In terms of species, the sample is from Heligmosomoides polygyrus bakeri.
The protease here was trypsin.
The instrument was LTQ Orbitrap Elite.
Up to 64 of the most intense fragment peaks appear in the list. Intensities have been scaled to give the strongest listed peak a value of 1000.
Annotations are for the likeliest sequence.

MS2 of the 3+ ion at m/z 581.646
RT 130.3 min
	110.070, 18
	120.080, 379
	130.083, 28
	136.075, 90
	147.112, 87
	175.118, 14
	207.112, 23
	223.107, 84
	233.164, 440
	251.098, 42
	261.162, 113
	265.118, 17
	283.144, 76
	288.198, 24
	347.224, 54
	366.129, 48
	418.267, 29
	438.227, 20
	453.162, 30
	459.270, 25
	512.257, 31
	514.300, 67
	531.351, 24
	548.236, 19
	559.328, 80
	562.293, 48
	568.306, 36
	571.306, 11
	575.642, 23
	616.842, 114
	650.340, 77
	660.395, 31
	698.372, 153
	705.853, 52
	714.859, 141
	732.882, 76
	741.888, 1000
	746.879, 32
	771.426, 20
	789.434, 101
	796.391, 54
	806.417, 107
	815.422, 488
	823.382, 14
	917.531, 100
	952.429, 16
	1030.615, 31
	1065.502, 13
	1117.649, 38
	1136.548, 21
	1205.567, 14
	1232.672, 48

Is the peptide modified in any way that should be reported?
No reportable modification.

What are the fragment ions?
y1: 147.11
y4: 418.27
y5: 531.35
y6: 660.40
y7: 789.43
y8: 917.53
y8^2+: 459.27
y9: 1030.62
y10: 1117.65
y10^2+: 559.33
y11: 1232.67
y11^2+: 616.84
y12^2+: 698.37
y13^2+: 741.89
y14^2+: 815.42
b2: 261.16
y7-H2O: 771.43
y13-H2O^2+: 732.88
y14-H2O^2+: 806.42
a2: 233.16
precursor-H2O^3+: 575.64
int SYD: 366.13
int SYDS: 453.16
Imm-F: 120.08
Imm-Y: 136.08

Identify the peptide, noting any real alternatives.
- LFSYDSLKEELASLK, 99%

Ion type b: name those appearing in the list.
b2.